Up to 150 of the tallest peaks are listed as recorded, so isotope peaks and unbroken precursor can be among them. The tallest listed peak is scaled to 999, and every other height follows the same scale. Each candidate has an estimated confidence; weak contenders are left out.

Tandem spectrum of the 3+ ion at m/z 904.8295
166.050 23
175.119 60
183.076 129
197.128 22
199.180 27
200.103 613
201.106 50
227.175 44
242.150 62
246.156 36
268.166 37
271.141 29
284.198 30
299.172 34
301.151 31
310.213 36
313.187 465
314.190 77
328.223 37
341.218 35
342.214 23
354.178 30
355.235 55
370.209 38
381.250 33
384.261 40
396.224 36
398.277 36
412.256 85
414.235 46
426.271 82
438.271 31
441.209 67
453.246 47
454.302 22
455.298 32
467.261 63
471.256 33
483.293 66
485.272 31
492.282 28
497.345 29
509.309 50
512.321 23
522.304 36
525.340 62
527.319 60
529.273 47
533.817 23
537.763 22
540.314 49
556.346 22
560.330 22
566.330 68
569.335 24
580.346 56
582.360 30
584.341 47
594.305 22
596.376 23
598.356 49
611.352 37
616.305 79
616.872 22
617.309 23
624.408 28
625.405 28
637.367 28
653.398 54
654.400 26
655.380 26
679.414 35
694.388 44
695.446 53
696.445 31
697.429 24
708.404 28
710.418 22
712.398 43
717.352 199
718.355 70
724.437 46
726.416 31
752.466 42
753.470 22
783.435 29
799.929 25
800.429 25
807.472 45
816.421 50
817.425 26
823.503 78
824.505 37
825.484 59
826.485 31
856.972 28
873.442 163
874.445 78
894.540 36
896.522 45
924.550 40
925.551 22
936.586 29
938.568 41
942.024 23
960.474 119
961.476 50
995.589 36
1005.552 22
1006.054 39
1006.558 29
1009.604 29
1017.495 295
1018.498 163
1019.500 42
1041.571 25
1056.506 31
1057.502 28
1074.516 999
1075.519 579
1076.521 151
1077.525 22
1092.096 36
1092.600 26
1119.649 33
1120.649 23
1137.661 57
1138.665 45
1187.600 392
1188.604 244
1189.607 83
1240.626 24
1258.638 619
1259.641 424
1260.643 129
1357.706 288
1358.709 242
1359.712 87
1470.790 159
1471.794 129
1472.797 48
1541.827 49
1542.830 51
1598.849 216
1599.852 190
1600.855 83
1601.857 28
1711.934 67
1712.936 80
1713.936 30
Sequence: no reliable match
Observed mass: 2711.467 Da

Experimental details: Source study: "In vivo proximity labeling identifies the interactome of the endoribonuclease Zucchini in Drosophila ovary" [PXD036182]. The sample is from Drosophila melanogaster. Sample details: material: ovary; genotype: transgenic Zucchini-TurboID; treatment: bait: Zucchini-TurboID; extract: streptavidin-enriched biotinylated peptides. The proteins underwent trypsin digestion. The measurements used Orbitrap Eclipse as the mass spectrometer and HCD for fragmentation.